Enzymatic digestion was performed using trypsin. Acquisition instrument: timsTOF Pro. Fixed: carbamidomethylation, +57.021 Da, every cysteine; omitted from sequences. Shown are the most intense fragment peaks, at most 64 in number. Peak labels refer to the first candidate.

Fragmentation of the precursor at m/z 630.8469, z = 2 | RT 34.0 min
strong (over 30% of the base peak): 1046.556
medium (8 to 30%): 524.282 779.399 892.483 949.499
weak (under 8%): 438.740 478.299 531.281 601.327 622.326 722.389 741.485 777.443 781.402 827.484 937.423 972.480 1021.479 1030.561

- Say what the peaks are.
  {"y4": 531.281, "y6": 779.399, "y7": 892.483, "y8": 949.499, "y9": 1046.556}

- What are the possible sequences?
  TLPGLFTLNER
Assignment confidence: near certain